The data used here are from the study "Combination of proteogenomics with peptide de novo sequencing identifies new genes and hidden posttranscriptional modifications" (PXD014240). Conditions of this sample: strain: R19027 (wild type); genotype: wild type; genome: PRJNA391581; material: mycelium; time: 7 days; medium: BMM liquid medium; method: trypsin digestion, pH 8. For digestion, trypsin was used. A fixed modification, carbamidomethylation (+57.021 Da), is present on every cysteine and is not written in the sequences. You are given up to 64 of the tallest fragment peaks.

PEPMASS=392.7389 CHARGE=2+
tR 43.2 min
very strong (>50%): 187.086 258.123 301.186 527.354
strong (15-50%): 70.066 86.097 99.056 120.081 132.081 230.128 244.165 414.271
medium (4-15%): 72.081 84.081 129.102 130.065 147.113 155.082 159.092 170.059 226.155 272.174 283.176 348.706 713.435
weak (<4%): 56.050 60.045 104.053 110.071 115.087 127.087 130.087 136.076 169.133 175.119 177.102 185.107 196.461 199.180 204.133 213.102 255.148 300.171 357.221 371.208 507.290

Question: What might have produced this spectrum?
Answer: AWILGPK
How sure: near certain, 99%
Also possible: none

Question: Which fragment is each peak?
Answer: 147.11 is y1, 244.17 is y2, 301.19 is y3, 414.27 is y4, 527.35 is y5, 713.44 is y6, 357.22 is y6^2+, 258.12 is b2, 371.21 is b3, 129.10 is y1-H2O, 130.09 is y1-NH3, 226.16 is y2-H2O, 283.18 is y3-H2O, 348.71 is y6-NH3^2+, 230.13 is a2, 127.09 is internal GP-CO, 155.08 is internal GP, 272.17 is internal WI-CO, 300.17 is internal WI, 70.07 is imm P, 84.08 is imm K-NH3, 86.10 is imm L/I, 159.09 is imm W